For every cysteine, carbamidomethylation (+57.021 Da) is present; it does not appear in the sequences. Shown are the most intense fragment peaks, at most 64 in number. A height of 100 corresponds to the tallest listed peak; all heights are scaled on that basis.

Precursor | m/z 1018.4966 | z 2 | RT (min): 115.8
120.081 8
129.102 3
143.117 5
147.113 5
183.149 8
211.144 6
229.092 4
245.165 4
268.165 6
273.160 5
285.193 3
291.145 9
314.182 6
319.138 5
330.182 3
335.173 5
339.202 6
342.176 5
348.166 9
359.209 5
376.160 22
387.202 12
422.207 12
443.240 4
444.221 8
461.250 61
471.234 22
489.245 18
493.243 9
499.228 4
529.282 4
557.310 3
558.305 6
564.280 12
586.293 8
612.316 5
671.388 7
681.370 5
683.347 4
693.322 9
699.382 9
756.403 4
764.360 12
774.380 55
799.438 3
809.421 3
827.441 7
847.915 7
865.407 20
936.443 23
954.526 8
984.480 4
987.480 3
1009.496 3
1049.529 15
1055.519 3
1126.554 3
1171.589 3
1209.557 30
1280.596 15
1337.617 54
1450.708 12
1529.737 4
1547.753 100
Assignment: GIGGGFPLGACLATAEAASGMK, very strong
Chemical formula: C87H142N24O28S2
Monoisotopic mass: 2034.9867 Da
Precursor error: -3.9 ppm
Cleavages seen: 16 of 21
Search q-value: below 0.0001
Precursor neutral mass: 2034.979 Da
Residues whose order the peaks leave open: G1-G5, G20-M21
Peak annotations: 1547.753 is y16+, 461.250 is a6+, 774.380 is y16++, 1337.617 is y14+, 1209.557 is y12+, 936.443 is y10+, 471.234 is b6-H2O+, 865.407 is y9+, 489.245 is b6+, 1280.596 is y13+, 1049.529 is y11+, 764.360 is y8+, 564.280 is y6+, 1450.708 is y15+, 422.207 is y4+, 699.382 is b8+, 493.243 is y5+, 693.322 is y7+, 586.293 is b7+, 183.149 is int(PL-CO), 120.081 is imm. F, 847.915 is y17++, 827.441 is b10+, 671.388 is a8+, 558.305 is a7+, 211.144 is int(PL), 314.182 is a5+, 339.202 is int(PLGA), 268.165 is int(PLG), 612.316 is int(PLGACL), 319.138 is int(GGGF), 147.113 is y1+, 342.176 is b5+, 681.370 is b8-H2O+, 335.173 is y3+, 143.117 is a2+, 1529.737 is y16-H2O+, 756.403 is b9+, 1009.496 is parent-H2O++, 129.102 is y1-H2O+, 1171.589 is b13+

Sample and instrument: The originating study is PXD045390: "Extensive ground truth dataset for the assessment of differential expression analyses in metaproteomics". The proteins underwent trypsin digestion. MS instrument: Orbitrap Exploris 480 | fragmentation: HCD.